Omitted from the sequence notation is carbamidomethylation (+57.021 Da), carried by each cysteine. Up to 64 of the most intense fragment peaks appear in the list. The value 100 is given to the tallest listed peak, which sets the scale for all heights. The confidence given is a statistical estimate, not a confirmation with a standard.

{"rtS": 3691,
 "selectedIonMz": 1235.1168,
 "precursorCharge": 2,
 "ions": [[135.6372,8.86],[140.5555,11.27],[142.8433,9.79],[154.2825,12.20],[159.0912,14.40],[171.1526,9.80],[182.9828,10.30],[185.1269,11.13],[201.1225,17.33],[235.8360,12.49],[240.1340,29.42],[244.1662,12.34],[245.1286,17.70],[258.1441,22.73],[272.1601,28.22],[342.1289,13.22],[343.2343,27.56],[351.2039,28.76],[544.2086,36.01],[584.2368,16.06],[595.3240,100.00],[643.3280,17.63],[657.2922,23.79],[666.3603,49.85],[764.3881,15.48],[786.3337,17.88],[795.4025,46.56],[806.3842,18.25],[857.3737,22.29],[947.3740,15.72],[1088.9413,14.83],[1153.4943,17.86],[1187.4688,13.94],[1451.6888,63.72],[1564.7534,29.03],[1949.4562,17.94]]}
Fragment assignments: y3 +FGK 351.2039; y5 +PF 595.3240; y6 +A 666.3603; y7 +E 795.4025; y13 1451.6888; y14 +L 1564.7534; b2 +VT 201.1225; b3 +G 258.1441; b3-H2O 240.1340; int. AI 185.1269; int. PF 245.1286; int. TGI 272.1601; int. PDE 342.1289; int. PDEMA 544.2086; int. PDEMAI 657.2922
Suggested sequence: VTGIIEEYLPDEMAIEAPFFGK (confidence 90%)
PTMs: none
Chemical formula: C115H173N23O35S
Precursor mass error: +0.2 ppm
Intensity explained: 62%
Bond coverage: 8 of 21
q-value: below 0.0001
Protein's organism: Prevotella intermedia

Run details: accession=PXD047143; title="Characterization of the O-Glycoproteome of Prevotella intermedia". Source species: Prevotella intermedia ATCC 25611 = DSM 20706. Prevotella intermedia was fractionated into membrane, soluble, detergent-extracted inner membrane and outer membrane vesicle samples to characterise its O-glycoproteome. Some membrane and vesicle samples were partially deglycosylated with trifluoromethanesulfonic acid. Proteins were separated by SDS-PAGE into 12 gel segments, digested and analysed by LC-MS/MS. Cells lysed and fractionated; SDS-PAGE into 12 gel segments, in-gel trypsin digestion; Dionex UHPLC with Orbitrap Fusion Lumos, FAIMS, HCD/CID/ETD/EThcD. The sample: strain: ATCC 25611. Proteolytic enzyme: trypsin. Tandem mass spectra were obtained on Orbitrap Fusion Lumos.